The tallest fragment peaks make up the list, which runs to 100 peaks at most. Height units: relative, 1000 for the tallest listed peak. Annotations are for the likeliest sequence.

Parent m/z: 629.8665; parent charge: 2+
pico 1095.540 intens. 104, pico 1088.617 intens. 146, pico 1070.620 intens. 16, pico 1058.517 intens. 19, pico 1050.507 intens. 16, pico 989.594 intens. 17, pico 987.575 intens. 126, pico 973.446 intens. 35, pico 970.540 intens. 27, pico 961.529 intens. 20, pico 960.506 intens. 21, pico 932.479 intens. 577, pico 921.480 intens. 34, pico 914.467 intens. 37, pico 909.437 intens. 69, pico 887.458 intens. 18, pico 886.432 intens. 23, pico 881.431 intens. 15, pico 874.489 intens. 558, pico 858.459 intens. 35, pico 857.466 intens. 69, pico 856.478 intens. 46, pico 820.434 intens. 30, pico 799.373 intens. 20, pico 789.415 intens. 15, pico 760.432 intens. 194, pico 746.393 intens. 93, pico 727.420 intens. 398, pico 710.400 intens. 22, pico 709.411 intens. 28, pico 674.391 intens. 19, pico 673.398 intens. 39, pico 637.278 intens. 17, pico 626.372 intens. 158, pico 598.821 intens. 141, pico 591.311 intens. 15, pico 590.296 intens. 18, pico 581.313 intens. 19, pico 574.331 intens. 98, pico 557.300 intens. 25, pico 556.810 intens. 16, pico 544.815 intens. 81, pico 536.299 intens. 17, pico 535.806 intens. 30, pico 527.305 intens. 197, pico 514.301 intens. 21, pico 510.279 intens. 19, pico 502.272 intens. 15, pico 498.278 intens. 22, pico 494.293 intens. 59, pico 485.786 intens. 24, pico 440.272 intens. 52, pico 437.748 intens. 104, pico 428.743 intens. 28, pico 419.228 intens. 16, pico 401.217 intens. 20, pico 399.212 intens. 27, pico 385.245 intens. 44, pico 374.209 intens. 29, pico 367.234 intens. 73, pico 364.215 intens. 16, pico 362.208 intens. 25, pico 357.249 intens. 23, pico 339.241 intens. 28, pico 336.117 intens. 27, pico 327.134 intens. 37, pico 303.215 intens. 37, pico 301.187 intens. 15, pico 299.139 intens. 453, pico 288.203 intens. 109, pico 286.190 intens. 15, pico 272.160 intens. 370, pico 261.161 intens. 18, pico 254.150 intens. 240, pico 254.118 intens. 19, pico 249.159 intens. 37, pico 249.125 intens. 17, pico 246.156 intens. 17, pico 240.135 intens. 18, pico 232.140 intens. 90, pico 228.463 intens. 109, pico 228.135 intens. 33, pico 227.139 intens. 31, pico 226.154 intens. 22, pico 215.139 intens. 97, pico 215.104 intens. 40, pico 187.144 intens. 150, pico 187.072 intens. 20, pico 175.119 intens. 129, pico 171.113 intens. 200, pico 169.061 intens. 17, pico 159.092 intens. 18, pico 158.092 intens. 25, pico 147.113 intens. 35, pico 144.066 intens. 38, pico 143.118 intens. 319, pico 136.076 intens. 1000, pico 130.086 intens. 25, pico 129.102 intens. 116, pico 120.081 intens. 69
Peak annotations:
147.113 y1 +K
303.215 y2 +R
440.272 y3 +H
527.305 y4 +S
626.372 y5 +V
727.420 y6 +T
364.215 y6^2
874.489 y7 +F
437.748 y7^2
987.575 y8 +L
494.293 y8^2
1088.617 y9 +T
544.815 y9^2
171.113 b2 +GI
272.160 b3 +T
385.245 b4 +L
556.810 b10^2
129.102 y1-H2O
130.086 y1-NH3
286.190 y2-NH3
510.279 y4-NH3
709.411 y6-H2O
710.400 y6-NH3
856.478 y7-H2O
857.466 y7-NH3
428.743 y7-H2O^2
970.540 y8-NH3
1070.620 y9-H2O
535.806 y9-H2O^2
536.299 y9-NH3^2
254.150 b3-H2O
367.234 b4-H2O
514.301 b5-H2O
143.118 a2
357.249 a4
187.144 internal-IT-CO
215.139 internal-IT
249.125 internal-FT
261.161 internal-LF
362.208 internal-TLF
120.081 F immonium
Potential peptides:
- GITLFTVSHRK, probability 99%
Chemical formula: C57H95N17O15 | Precursor mass error: -0.7 ppm | Intensity explained: 49% | Bond coverage: 9 of 10 | Protein: ATP-binding cassette sub-family D member 3 (ABCD3, P28288) | Species: Homo sapiens | Observed mass: 1257.718 Da | Termini: one end was not made by the enzyme

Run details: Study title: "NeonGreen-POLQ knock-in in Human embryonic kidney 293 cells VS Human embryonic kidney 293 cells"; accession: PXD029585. Sampled organism(s): Homo sapiens. The sample: strain: HEK-293T; material: nuclear extract; extract: mNeonGreen-Trap immunoprecipitation. The digestion used trypsin. Spectra were recorded on Orbitrap Exploris 480 using HCD fragmentation.